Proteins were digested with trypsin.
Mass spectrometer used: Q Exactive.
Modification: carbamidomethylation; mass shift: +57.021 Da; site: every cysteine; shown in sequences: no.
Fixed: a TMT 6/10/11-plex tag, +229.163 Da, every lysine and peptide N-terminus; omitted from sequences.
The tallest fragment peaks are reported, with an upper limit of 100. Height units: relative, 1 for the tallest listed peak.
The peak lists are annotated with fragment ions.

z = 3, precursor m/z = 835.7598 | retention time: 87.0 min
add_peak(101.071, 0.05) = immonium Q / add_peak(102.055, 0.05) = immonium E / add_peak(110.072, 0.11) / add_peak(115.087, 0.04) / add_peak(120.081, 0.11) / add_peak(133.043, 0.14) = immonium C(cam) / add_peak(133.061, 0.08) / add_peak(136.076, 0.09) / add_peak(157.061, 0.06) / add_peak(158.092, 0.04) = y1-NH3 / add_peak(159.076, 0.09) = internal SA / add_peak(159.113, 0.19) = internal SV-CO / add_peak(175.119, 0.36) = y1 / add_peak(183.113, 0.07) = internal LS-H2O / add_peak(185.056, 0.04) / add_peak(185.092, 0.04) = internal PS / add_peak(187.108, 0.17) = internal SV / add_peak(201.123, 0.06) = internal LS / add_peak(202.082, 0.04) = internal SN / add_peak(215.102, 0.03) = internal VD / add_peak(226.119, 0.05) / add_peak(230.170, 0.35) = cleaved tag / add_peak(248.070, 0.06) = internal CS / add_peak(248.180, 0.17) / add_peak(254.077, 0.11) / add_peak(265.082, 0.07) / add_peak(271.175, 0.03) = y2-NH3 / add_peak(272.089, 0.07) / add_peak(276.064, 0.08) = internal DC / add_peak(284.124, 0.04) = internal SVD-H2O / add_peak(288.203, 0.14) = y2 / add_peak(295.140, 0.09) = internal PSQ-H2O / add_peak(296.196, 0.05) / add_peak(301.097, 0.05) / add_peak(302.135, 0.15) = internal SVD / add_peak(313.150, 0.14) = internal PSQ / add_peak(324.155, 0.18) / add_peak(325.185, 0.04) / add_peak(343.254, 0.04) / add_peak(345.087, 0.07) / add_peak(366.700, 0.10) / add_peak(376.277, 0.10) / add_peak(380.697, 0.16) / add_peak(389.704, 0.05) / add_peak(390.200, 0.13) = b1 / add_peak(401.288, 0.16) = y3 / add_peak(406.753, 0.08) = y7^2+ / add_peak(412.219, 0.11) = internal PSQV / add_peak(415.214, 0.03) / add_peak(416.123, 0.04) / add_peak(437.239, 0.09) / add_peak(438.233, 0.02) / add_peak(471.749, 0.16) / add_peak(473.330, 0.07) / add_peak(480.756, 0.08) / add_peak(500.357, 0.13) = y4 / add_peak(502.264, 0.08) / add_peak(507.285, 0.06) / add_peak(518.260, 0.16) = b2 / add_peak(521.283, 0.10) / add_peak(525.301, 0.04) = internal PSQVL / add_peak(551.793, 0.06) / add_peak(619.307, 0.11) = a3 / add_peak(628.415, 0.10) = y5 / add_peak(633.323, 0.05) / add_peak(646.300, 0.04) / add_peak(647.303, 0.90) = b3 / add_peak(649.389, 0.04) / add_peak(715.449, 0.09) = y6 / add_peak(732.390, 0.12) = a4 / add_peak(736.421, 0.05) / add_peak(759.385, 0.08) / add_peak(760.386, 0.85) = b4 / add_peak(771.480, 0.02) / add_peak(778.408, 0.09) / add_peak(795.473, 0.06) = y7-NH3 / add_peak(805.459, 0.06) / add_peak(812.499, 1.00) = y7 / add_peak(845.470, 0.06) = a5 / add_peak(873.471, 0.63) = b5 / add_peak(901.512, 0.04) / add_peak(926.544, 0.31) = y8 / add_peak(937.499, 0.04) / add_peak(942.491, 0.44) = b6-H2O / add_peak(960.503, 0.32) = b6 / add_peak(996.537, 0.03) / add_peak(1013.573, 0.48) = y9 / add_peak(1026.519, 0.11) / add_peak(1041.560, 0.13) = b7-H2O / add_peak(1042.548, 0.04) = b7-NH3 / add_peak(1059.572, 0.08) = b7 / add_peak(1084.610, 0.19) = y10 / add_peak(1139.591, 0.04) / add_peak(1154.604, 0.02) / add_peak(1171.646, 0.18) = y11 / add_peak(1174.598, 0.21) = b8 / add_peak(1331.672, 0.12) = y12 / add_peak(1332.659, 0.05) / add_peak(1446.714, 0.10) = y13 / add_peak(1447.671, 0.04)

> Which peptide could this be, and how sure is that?
CQEILSVDCSASNPSQVLLR
Posterior probability: 99%

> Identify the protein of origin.
Clusterin (CLU, A0ABI7ZKA1), residues 314 to 333.

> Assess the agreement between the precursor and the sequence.
By calculation the m/z is 835.7595, which means an error of +0.4 ppm.

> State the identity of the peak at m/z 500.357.
The m/z 500.357 peak is y4, meaning the last 4 residues (VLLR), charge 1+.